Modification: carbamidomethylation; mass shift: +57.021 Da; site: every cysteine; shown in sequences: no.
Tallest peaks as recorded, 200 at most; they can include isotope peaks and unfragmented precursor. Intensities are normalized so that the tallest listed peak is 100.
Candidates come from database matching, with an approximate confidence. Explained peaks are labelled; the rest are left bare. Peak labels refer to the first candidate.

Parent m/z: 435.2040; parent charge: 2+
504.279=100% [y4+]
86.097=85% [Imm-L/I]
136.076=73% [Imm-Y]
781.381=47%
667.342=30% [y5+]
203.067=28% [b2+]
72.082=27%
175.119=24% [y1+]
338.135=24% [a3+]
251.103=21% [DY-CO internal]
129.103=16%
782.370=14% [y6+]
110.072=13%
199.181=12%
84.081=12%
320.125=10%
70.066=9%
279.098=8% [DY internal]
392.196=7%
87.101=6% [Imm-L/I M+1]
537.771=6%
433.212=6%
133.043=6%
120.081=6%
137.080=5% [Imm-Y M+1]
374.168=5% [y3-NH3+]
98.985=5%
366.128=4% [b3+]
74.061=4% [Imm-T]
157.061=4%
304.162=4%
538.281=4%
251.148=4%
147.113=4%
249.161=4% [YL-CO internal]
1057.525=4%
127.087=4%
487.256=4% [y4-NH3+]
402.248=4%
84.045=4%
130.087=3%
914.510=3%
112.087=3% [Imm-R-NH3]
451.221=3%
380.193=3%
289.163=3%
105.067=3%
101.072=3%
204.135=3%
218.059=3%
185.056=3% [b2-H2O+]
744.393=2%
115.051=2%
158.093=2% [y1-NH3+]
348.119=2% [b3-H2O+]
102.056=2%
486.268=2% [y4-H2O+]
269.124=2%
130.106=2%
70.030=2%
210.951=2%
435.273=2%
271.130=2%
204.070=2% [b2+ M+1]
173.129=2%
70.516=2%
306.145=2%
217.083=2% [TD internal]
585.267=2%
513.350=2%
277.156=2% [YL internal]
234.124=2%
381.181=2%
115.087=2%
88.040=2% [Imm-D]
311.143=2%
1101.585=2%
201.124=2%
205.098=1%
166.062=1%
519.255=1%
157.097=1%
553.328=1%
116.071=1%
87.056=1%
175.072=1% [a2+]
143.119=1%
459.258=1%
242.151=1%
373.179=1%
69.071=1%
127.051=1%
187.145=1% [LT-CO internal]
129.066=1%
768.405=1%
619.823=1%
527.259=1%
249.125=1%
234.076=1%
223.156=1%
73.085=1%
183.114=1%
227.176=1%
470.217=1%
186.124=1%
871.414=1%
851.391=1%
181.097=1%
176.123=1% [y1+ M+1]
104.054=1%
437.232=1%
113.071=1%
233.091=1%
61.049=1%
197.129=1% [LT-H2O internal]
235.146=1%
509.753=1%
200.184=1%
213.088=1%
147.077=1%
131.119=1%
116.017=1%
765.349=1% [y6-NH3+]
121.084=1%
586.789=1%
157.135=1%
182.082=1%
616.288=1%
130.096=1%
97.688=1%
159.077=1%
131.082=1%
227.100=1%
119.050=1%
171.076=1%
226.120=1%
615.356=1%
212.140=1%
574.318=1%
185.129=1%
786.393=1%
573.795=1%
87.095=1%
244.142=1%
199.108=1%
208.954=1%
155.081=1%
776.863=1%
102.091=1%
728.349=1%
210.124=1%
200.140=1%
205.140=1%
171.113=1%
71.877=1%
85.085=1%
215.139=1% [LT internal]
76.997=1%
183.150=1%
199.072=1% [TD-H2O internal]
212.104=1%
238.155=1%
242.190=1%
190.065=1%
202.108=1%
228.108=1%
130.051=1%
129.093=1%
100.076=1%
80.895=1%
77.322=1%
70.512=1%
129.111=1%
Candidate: SDYLTDR
Conf.: fairly confident, 90%
Modified residues: none
Formula: C36H56N10O15
Precursor mass error: +0.9 ppm
Explained intensity: 57%
Backbone bonds with an ion: 4 of 6
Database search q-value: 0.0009
Protein's organism: Enterobacter cloacae
Residues the ladder does not order: L4-D6

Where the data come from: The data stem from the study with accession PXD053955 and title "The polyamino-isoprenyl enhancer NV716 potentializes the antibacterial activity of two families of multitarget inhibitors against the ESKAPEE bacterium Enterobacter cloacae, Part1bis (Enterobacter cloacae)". The sample under study is from Enterobacter cloacae. Sample conditions: strain: ATCC 23355; material: cell lysate; extract: streptavidin enrichment of click-labelled proteins. Proteolysis was carried out with trypsin. Measurements were performed with Q Exactive Plus as the instrument. Charge deconvolution was applied to those fragments whose charge was readable.